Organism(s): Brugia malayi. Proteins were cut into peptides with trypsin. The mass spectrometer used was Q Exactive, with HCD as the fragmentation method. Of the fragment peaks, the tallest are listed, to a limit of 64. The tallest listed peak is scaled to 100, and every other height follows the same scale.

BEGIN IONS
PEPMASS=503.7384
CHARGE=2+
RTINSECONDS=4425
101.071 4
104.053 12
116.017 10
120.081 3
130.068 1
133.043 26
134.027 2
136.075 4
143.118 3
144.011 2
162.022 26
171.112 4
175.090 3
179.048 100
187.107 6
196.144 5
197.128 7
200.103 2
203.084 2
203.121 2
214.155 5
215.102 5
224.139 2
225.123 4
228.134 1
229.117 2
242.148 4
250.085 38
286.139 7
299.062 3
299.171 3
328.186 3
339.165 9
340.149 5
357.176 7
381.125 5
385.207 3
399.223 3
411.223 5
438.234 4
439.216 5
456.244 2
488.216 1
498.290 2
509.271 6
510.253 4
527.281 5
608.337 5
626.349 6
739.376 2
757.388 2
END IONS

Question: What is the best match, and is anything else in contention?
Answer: {"QLDVAVMAC[Carbamidomethyl]": "secure"}

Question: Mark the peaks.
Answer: 101.071 -> a(1); 104.053 -> imm(M); 133.043 -> imm(C(cam)); 143.118 -> internal VA-CO; 171.112 -> internal VA; 175.090 -> internal MA-CO; 179.048 -> y(1); 187.107 -> internal DV-CO; 203.084 -> internal MA; 214.155 -> a(2); 215.102 -> internal DV; 224.139 -> b(2)-H2O; 225.123 -> b(2)-NH3; 229.117 -> internal LD; 242.148 -> b(2); 250.085 -> y(2); 286.139 -> internal DVA; 328.186 -> internal LDV; 339.165 -> b(3)-H2O; 340.149 -> b(3)-NH3; 357.176 -> b(3); 381.125 -> y(3); 385.207 -> internal DVAV; 399.223 -> internal LDVA; 438.234 -> b(4)-H2O; 439.216 -> b(4)-NH3; 456.244 -> b(4); 509.271 -> b(5)-H2O; 510.253 -> b(5)-NH3; 527.281 -> b(5); 608.337 -> b(6)-H2O; 626.349 -> b(6); 739.376 -> b(7)-H2O; 757.388 -> b(7)

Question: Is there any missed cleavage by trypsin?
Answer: None were missed.

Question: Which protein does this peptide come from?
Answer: Peroxiredoxin 2 (tsa-2, Q17172), residues 69 to 77; it is shared, with other genes numbering 2.

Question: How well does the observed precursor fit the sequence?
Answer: The deviation from the calculated m/z of 503.7384 is -0.1 ppm.

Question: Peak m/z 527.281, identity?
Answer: The ion b(5) gives the peak at m/z 527.281; it corresponds to the first 5 residues (QLDVA), charge 1+.